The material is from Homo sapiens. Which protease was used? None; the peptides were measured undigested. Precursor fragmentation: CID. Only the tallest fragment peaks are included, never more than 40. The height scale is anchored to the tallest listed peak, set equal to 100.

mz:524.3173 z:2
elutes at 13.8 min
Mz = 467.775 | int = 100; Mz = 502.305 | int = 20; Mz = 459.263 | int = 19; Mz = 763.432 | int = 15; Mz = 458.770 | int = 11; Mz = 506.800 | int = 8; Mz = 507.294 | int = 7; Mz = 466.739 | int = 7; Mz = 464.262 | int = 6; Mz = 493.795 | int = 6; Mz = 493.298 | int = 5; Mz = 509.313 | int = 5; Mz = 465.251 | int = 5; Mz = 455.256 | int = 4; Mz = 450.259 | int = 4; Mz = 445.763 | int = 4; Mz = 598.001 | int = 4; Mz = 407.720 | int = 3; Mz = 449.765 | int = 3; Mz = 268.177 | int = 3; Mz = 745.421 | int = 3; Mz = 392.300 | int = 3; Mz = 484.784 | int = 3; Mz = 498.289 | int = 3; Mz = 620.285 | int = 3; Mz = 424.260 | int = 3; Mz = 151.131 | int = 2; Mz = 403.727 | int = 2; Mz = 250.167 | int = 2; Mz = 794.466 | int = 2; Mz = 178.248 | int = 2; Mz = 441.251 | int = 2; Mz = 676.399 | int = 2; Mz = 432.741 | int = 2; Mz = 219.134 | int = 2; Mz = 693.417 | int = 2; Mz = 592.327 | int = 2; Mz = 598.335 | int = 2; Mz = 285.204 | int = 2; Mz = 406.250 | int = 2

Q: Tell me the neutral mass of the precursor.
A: The value is 1046.620 Da, the product of (m/z − 1.00728) and 2.

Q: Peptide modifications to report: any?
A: Modifications to report: none.

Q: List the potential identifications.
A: KRSRVTTSL
Assignment confidence: very high
Lower-ranked matches: none in contention

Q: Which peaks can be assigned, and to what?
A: 219.134 = y2+; 268.177 = b2-NH3+; 285.204 = b2+; 406.250 = b7-H2O++; 449.765 = b8-H2O++; 450.259 = b8-NH3++; 458.770 = b8++; 676.399 = y6+; 745.421 = y7-H2O+; 763.432 = y7+

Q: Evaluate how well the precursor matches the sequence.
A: The calculated value is m/z 524.3171, and the resulting error is +0.4 ppm.

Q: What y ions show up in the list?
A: y2, y6 and y7.

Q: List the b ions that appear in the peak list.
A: b2 and b8.

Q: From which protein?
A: Serine/threonine-protein kinase VRK3 (VRK3, Q8IV63), residues 141 to 149.